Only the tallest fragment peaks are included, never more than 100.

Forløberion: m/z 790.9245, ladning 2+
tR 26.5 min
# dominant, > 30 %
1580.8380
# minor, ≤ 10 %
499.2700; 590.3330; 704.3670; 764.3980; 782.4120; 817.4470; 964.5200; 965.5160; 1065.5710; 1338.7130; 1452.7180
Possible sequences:
  KNSSVTFINTNVTR [99%]
Modified residues: none; Formula: C67H113N21O23; Matched intensity: 97%; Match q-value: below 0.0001; Protein match: Carbohydrate family 9 binding domain-like (SAMN05444388_101140, A0A1M5FWE4); Protein positions: 405-418; Protein's organism: Flavobacterium johnsoniae; Neutral mass: 1579.834 Da; Order not shown by the fragments: S3-V5, T10-R14
Identified fragments: y5 at 590.3330 | y6 at 704.3670 | b7 at 764.3980 | precursor-NH3 2+ at 782.4120 | y7 at 817.4470 | y8 at 964.5200 | y9 at 1065.5710 | y12 at 1338.7130 | y13 at 1452.7180 | precursor at 1580.8380

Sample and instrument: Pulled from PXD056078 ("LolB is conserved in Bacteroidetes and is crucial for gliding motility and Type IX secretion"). The sample was sourced from Flavobacterium johnsoniae. Peptides were produced with trypsin as the protease. The instrument was timsTOF Pro.